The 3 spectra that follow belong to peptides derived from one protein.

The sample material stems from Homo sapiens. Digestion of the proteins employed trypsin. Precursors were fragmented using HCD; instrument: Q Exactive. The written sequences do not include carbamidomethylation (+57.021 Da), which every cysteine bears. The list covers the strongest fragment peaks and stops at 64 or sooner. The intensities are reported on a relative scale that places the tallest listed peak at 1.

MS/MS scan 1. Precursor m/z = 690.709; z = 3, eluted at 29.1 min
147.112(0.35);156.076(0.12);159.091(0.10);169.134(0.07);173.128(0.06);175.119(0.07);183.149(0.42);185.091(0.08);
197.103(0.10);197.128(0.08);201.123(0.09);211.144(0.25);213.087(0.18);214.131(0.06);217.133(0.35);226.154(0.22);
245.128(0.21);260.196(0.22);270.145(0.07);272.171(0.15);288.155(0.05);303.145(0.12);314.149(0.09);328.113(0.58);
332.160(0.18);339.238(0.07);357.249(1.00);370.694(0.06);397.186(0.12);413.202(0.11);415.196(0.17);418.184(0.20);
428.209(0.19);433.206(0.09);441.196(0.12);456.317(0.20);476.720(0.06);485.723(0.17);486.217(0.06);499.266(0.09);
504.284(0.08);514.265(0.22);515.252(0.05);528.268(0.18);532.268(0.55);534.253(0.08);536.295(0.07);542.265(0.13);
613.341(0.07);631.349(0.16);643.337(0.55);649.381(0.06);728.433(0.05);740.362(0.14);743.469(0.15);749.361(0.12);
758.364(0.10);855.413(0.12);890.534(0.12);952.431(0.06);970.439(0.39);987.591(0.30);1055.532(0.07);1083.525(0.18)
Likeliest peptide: RTCPKPDDLPFSTVVPLK 99%
What each peak is:
147.112	y1
169.134	int(VP-CO)
173.128	int(TV-CO)
183.149	int(LP-CO)
185.091	int(PD-CO)
197.128	int(VP)
201.123	int(TV)
211.144	int(LP)
213.087	int(PD)
217.133	int(PF-CO)
226.154	int(PK)
245.128	int(PF)
260.196	y2
270.145	int(STV-H2O)
288.155	int(STV)
314.149	int(PFS-H2O)
328.113	int(PDD)
332.160	int(PFS)
339.238	y3-H2O
357.249	y3
370.694	b6 2+
418.184	b3
428.209	b7 2+
433.206	int(PFST)
441.196	int(PDDL)
456.317	y4
476.720	b8-H2O 2+
485.723	b8 2+
542.265	b9 2+
643.337	b5
743.469	y7
749.361	b13-H2O 2+
758.364	b13 2+
855.413	b7
890.534	y8
952.431	b8-H2O
970.439	b8
987.591	y9
1055.532	a9
1083.525	b9

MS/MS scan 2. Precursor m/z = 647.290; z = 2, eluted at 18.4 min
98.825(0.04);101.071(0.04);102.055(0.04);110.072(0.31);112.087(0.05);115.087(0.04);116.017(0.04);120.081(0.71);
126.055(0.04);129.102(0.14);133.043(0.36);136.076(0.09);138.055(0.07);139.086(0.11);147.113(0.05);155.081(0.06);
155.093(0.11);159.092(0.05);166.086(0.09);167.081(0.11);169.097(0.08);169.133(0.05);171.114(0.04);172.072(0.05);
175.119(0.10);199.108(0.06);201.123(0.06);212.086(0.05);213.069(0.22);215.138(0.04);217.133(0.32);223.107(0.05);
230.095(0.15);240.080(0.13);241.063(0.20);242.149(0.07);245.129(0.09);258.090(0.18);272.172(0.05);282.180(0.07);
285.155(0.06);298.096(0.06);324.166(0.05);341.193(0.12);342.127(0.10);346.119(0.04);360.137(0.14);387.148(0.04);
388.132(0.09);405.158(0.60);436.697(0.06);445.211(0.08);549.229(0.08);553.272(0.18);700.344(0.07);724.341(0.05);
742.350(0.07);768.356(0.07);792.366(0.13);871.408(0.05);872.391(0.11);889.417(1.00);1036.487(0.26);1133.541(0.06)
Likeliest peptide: CPFPSRPDNGF 99%
What each peak is:
112.087	R-NH3 immonium
120.081	F immonium
133.043	a1
166.086	y1
172.072	int(NG)
217.133	int(PF-CO)
223.107	y2
230.095	a2
240.080	b2-H2O
245.129	int(PF)
258.090	b2
341.193	int(PSR)
387.148	b3-H2O
405.158	b3
436.697	y8-NH3 2+
445.211	y8 2+
549.229	y5
553.272	int(PSRPD)
792.366	y7
871.408	y8-H2O
872.391	y8-NH3
889.417	y8
1036.487	y9
1133.541	y10

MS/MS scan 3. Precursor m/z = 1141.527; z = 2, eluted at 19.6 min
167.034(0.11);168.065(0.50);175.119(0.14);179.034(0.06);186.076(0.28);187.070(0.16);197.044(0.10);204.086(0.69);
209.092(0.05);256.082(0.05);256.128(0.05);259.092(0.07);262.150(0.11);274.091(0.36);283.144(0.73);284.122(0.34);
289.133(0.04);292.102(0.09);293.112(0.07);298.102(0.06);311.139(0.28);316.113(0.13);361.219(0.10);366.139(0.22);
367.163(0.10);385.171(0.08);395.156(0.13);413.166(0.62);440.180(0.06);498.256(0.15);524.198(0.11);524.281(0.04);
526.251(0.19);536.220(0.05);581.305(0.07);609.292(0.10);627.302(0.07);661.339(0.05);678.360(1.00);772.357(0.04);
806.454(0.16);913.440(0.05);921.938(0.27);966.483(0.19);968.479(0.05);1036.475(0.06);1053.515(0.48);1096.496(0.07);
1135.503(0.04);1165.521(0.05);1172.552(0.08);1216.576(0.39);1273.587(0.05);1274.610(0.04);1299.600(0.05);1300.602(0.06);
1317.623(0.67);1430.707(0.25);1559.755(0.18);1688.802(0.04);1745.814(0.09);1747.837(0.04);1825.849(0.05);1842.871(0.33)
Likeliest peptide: FYEPGEEITYSCKPGYVSR 99%
What each peak is:
175.119	y1
187.070	int(GE)
259.092	int(EE)
262.150	y2
283.144	a2
284.122	int(EPG)
289.133	int(CK)
293.112	int(YE)
298.102	int(GEE-H2O)
311.139	b2
316.113	int(GEE)
361.219	y3
413.166	int(EPGE)
440.180	b3
524.281	y4
526.251	int(PGEEI)
581.305	y5
627.302	int(PGEEIT)
678.360	y6
806.454	y7
921.938	y16 2+
966.483	y8
1053.515	y9
1216.576	y10
1300.602	y11-NH3
1317.623	y11
1430.707	y12
1559.755	y13
1688.802	y14
1745.814	y15
1825.849	y16-NH3
1842.871	y16

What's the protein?
Beta-2-glycoprotein 1 (APOH, P02749).

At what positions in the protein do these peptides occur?
RTCPKPDDLPFSTVVPLK (21-38), FYEPGEEITYSCKPGYVSR (40-58), CPFPSRPDNGF (205-215).

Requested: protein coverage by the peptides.
14% of the protein: 48 of 345 residues.